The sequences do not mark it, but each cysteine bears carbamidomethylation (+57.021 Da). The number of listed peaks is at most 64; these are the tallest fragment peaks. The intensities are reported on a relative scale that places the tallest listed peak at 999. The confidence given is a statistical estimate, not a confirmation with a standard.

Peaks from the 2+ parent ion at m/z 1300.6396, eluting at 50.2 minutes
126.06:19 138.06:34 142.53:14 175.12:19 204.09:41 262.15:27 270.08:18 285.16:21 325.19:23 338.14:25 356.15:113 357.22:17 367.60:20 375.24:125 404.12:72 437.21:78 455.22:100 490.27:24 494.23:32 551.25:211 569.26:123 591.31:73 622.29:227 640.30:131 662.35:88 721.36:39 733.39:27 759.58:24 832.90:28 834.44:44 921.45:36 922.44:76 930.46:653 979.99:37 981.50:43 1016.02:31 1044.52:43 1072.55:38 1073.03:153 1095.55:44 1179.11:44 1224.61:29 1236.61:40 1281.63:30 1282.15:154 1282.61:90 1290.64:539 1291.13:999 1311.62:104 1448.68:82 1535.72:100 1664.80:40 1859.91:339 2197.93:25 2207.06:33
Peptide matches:
* QDLVGGAVPVQSHSENFTAATDLSR isolated at M+1 (prob. 45%)
* Q(+0.98)DLVGGAVPVQSHSENFTAATDLSR (prob. 40%)
Protein: Tumor necrosis factor receptor superfamily member 19 (TNFRSF19, Q9NS68)
Taxon: Homo sapiens
Measured neutral mass: 2599.265 Da (M+1 peak)
Ion assignments, assuming the first:
- 175.12: y1
- 262.15: y2
- 375.24: y3
- 490.27: y4
- 591.31: y5
- 662.35: y6
- 733.39: y7
- 834.44: y8
- 981.50: y9
- 1095.55: y10
- 1311.62: y12
- 1448.68: y13
- 1535.72: y14
- 1859.91: y17
- 930.46: y17 2+
- 979.99: y18 2+
- 921.45: y17-H2O 2+
- 2207.06: b22-H2O
- 1291.13: prec-H2O 2+
- 285.16: internal VGGA
- 325.19: internal PVQ

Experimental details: Species of origin: Homo sapiens. Dissociation method: HCD.